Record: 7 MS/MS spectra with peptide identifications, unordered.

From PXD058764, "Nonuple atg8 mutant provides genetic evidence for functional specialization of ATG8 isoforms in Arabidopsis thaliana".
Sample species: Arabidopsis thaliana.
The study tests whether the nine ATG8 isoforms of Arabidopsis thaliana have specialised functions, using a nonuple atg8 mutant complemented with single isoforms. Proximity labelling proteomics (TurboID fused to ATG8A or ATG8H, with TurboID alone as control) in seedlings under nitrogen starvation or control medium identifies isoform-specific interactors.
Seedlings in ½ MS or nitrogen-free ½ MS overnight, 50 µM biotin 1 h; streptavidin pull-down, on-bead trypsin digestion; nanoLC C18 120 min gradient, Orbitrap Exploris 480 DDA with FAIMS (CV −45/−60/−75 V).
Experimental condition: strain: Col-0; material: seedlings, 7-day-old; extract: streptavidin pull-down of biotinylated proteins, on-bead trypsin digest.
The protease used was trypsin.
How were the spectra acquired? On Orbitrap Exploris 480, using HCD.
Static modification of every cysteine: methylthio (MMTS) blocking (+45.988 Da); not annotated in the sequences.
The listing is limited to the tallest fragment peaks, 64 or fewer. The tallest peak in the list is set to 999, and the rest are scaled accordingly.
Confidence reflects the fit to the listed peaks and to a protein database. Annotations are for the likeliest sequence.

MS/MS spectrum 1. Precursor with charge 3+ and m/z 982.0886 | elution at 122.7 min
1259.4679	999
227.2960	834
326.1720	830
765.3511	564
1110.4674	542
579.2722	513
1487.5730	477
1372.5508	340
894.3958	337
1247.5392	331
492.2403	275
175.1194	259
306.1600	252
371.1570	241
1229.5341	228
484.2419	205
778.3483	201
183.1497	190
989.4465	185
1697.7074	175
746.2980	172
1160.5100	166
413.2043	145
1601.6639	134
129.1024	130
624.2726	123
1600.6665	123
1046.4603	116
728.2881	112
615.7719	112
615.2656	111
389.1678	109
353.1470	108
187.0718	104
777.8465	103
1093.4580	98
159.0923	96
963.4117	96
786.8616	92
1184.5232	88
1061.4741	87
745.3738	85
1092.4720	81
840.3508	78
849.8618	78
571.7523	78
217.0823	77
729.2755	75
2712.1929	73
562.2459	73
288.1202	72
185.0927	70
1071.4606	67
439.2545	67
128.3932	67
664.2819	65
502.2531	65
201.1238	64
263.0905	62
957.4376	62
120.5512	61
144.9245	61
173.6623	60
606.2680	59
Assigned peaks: 175.1194 (y1 +R); 306.1600 (y2 +M); 492.2403 (y3 +W); 579.2722 (y4 +S); 765.3511 (y5 +W); 894.3958 (y6 +E); 1110.4674 (y8 +ES); 1259.4679 (y9 +C); 1372.5508 (y10 +L); 1487.5730 (y11 +D); 1600.6665 (y12 +L); 1697.7074 (y13 +P); 187.0718 (b2 +AD); 288.1202 (b3 +T); 389.1678 (b4 +T); 502.2531 (b5 +I); 745.3738 (b7 +KD); 989.4465 (b9 +ED); 1046.4603 (b10 +G); 1160.5100 (b11 +N); 1247.5392 (b12 +S); 624.2726 (b12 2+); 786.8616 (b15 2+ +PLD); 562.2459 (y4-NH3); 963.4117 (y7-H2O); 840.3508 (y13-H2O 2+); 371.1570 (b4-H2O); 484.2419 (b5-H2O); 571.7523 (b11-H2O 2+); 1229.5341 (b12-H2O); 615.2656 (b12-H2O 2+); 664.2819 (b13-NH3 2+); 777.8465 (b15-H2O 2+); 778.3483 (b15-NH3 2+); 185.0927 (internal-SP); 217.0823 (internal-DT); 263.0905 (internal-LC); 326.1720 (internal-PLD); 413.2043 (internal-SPLD); 439.2545 (internal-PLDL); 159.0923 (W immonium); 615.7719 (b12-H2O 2+ 13C); 1601.6639 (y12 13C)
Putative peptide: ADTTIKDEDGNSPLDLCESEWSWMR (99%)
Bonds covered: 20 of 24

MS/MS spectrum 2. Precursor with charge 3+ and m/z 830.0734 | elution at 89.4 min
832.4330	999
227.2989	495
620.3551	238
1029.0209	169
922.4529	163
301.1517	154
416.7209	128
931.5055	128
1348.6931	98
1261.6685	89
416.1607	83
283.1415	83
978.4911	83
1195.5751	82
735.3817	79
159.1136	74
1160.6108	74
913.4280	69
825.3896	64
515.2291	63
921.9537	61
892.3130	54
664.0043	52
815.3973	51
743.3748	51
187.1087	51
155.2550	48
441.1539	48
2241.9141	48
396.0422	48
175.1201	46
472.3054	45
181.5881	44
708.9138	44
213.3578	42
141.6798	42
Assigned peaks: 175.1201 (y1 +R); 620.3551 (y5); 735.3817 (y6 +D); 832.4330 (y7 +P); 416.7209 (y7 2+); 931.5055 (y8 +V); 1160.6108 (y10 +TQ); 1261.6685 (y11 +T); 1348.6931 (y12 +S); 743.3748 (y13 2+ +H); 921.9537 (y16 2+ +WGN); 978.4911 (y17 2+ +I); 1029.0209 (y18 2+ +T); 187.1087 (b2 +VS); 301.1517 (b3 +N); 283.1415 (b3-H2O); 515.2291 (b5-H2O); 159.1136 (a2)
Putative peptide: VSNMTIWGNHSTTQVPDFLNAR (99%)
Bonds covered: 14 of 21

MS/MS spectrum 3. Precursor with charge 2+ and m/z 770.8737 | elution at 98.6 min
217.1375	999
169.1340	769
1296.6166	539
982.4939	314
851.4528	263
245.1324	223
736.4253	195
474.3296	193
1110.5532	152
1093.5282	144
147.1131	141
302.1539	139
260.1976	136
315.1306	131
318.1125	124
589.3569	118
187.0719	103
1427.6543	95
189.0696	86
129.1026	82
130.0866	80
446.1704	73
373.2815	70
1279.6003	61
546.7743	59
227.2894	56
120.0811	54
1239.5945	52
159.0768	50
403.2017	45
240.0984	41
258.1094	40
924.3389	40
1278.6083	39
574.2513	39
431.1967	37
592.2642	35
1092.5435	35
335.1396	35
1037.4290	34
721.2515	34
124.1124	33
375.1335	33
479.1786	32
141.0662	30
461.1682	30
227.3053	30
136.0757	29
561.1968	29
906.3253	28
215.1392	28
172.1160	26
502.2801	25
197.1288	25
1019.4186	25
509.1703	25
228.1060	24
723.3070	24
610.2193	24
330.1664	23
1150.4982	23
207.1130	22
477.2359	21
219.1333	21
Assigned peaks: 147.1131 (y1 +K); 260.1976 (y2 +L); 373.2815 (y3 +L); 474.3296 (y4 +T); 589.3569 (y5 +D); 736.4253 (y6 +F); 851.4528 (y7 +D); 982.4939 (y8 +M); 1110.5532 (y9 +Q); 1239.5945 (y10 +E); 1296.6166 (y11 +G); 1427.6543 (y12 +M); 245.1324 (b2 +IM); 302.1539 (b3 +G); 431.1967 (b4 +E); 129.1026 (y1-H2O); 130.0866 (y1-NH3); 1092.5435 (y9-H2O); 1093.5282 (y9-NH3); 546.7743 (y9-H2O 2+); 1278.6083 (y11-H2O); 1279.6003 (y11-NH3); 217.1375 (a2); 403.2017 (a4); 159.0768 (internal-GE-CO); 187.0719 (internal-GE); 189.0696 (internal-MG); 197.1288 (internal-TL-H2O); 215.1392 (internal-TL); 240.0984 (internal-EQ-H2O); 258.1094 (internal-EQ); 315.1306 (internal-GEQ); 318.1125 (internal-MGE); 330.1664 (internal-DTL); 375.1335 (internal-QMD); 446.1704 (internal-MGEQ); 477.2359 (internal-FDTL); 479.1786 (internal-DFDT); 509.1703 (internal-MDFD); 120.0811 (F immonium)
Putative peptide: IMGEQMDFDTLLK (99%)
Bonds covered: 12 of 12

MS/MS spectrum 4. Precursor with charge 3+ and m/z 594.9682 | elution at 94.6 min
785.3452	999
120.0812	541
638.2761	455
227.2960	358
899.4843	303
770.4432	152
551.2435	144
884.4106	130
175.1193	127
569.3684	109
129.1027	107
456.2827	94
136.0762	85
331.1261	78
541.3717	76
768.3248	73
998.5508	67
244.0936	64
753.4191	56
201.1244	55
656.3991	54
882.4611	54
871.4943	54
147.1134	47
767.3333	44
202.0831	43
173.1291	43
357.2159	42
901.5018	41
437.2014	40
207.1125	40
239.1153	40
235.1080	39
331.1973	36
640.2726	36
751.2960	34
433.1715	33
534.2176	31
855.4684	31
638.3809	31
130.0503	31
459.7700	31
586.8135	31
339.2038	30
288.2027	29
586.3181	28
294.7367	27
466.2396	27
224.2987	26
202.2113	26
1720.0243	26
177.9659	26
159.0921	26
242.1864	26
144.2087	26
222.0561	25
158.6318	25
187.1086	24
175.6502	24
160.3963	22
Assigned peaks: 175.1193 (y1 +R); 288.2027 (y2 +L); 437.2014 (y3 +C); 551.2435 (y4 +N); 638.2761 (y5 +S); 785.3452 (y6 +F); 884.4106 (y7 +V); 242.1864 (b2 +KL); 357.2159 (b3 +D); 456.2827 (b4 +V); 569.3684 (b5 +I); 656.3991 (b6 +S); 770.4432 (b7 +N); 899.4843 (b8 +E); 998.5508 (b9 +V); 534.2176 (y4-NH3); 767.3333 (y6-H2O); 768.3248 (y6-NH3); 339.2038 (b3-H2O); 753.4191 (b7-NH3); 882.4611 (b8-NH3); 541.3717 (a5); 871.4943 (a8); 173.1291 (internal-IS-CO); 201.1244 (internal-IS); 202.0831 (internal-SN); 207.1125 (internal-FS-CO); 235.1080 (internal-FS); 244.0936 (internal-NE); 331.1261 (internal-SNE); 120.0812 (F immonium)
Putative peptide: KLDVISNEVFSNCLR (99%)
Bonds covered: 13 of 14

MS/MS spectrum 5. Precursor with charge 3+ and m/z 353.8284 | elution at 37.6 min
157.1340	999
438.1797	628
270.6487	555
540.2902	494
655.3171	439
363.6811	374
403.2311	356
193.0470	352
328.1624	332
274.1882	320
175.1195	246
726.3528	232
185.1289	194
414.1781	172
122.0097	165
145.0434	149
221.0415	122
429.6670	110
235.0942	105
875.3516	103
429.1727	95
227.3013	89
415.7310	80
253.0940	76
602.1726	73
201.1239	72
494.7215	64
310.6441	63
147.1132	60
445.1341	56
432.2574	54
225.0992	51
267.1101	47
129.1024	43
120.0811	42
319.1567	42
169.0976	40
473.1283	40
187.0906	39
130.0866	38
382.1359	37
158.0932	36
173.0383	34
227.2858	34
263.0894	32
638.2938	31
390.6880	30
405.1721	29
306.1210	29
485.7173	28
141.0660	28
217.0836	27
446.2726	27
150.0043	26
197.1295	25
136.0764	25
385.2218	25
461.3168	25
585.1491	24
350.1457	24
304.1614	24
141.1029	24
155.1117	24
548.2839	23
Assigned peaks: 175.1195 (y1 +R); 274.1882 (y2 +V); 403.2311 (y3 +E); 540.2902 (y4 +H); 270.6487 (y4 2+); 655.3171 (y5 +D); 328.1624 (y5 2+); 726.3528 (y6 +A); 363.6811 (y6 2+); 875.3516 (y7 +C); 438.1797 (y7 2+); 494.7215 (y8 2+ +L); 185.1289 (b2 +AL); 158.0932 (y1-NH3); 385.2218 (y3-H2O); 638.2938 (y5-NH3); 319.1567 (y5-H2O 2+); 429.1727 (y7-H2O 2+); 429.6670 (y7-NH3 2+); 485.7173 (y8-H2O 2+); 157.1340 (a2); 193.0470 (internal-CA-CO); 221.0415 (internal-CA); 225.0992 (internal-DH-CO); 235.0942 (internal-LC-CO); 253.0940 (internal-DH); 263.0894 (internal-LC); 267.1101 (internal-HE); 382.1359 (internal-DHE); 473.1283 (internal-CADH)
Putative peptide: ALCADHEVR (99%)
Bonds covered: 8 of 8

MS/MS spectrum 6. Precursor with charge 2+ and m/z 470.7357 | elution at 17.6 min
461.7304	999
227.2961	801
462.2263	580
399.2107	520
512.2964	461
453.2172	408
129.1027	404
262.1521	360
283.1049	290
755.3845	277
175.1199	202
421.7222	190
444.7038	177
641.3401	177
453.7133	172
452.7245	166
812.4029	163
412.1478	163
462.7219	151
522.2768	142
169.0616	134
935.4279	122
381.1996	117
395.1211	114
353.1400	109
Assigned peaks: 175.1199 (y1 +R); 262.1521 (y2 +S); 399.2107 (y3 +H); 512.2964 (y4 +L); 641.3401 (y5 +E); 755.3845 (y6 +N); 812.4029 (y7 +G); 381.1996 (y3-H2O); 169.0616 (b2-NH3); 283.1049 (b3-NH3); 412.1478 (b4-NH3); 461.7304 (precursor-H2O 2+); 462.2263 (precursor-NH3 2+)
Putative peptide: QGNELHSR (99%)
Bonds covered: 7 of 7

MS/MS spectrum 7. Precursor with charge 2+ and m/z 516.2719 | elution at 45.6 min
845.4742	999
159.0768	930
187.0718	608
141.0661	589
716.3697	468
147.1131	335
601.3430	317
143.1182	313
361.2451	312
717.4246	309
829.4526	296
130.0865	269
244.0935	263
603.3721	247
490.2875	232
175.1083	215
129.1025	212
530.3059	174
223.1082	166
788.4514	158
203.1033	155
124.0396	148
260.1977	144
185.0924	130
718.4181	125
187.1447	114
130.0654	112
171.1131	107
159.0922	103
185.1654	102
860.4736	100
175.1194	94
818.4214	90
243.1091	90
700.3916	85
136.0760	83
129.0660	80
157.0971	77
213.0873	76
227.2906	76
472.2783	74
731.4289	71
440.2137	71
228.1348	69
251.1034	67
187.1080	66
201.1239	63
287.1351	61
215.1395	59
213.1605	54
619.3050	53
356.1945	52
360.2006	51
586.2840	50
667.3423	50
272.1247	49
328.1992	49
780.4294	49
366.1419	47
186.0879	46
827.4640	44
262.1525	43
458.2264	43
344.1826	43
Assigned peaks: 147.1131 (y1 +K); 260.1977 (y2 +L); 361.2451 (y3 +T); 490.2875 (y4 +E); 603.3721 (y5 +L); 788.4514 (y7 +AN); 845.4742 (y8 +G); 187.0718 (b2 +GE); 244.0935 (b3 +G); 129.1025 (y1-H2O); 130.0865 (y1-NH3); 472.2783 (y4-H2O); 700.3916 (y6-NH3); 827.4640 (y8-H2O); 159.0768 (a2); 129.0660 (internal-GA); 186.0879 (internal-AN); 187.1447 (internal-TL-CO); 215.1395 (internal-TL); 228.1348 (internal-NL); 243.1091 (internal-GAN); 344.1826 (internal-LET); 356.1945 (internal-GANL); 458.2264 (internal-NLET)
Putative peptide: GEGANLETLK (99%)
Bonds covered: 7 of 9